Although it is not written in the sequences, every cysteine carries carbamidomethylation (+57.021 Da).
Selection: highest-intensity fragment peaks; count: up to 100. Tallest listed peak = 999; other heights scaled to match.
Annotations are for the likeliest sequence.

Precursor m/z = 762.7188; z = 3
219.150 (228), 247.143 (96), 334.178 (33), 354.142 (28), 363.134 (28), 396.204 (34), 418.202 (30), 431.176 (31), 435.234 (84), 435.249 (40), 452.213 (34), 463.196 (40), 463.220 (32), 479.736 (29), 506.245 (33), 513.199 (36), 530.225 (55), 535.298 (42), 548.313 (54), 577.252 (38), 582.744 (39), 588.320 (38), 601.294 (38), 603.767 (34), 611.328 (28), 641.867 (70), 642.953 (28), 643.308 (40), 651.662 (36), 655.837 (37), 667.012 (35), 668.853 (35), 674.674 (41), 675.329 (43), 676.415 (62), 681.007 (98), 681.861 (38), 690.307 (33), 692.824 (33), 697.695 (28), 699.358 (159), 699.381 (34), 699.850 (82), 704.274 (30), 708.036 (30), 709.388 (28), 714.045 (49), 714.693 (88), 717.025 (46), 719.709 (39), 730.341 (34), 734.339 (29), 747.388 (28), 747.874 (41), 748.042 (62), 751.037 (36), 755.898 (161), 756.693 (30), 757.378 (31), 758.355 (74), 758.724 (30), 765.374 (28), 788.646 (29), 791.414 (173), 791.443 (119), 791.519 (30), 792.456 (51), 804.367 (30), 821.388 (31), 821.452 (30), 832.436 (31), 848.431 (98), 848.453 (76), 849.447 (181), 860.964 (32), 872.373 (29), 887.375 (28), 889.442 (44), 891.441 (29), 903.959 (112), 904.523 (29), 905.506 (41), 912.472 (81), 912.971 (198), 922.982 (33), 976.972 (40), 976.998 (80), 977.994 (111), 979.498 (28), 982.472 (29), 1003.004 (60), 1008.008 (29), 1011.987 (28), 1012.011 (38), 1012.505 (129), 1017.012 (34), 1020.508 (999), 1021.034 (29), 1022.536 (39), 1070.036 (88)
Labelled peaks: 435.234 = y3+ +PYR, 548.313 = y4+ +I, 676.415 = y5+ +K, 791.443 = y6+ +N[Deamidated], 904.523 = y7+ +L, 655.837 = y10++ +QDY, 699.358 = y11++ +S, 755.898 = y12++ +I, 791.414 = y13++ +A, 848.431 = y14++ +N, 912.472 = y15++ +Q, 976.998 = y16++ +E, 651.662 = y16+++, 1020.508 = y17++ +S, 1070.036 = y18++ +V, 247.143 = b2+ +FV, 334.178 = b3+ +S, 463.220 = b4+ +E, 889.442 = b8+, 418.202 = y3-NH3+, 747.388 = y12-NH3++, 903.959 = y15-NH3++, 1011.987 = y17-NH3++, 758.355 = b7-H2O+, 219.150 = a2+
Leading candidate: FVSEQNAISQDYLN[Deamidated]KIPYR 99%
PTMs: deamidation on N14
Precursor mass error: +0.8 ppm
Cleavages seen: 14 of 18
Order not shown by the fragments: Q10-Y12, P17-R19

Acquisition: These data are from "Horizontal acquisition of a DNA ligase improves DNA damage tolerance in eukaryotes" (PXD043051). Taxonomy: Adineta vaga. Digest: trypsin. The experiment used timsTOF Pro as its mass spectrometer.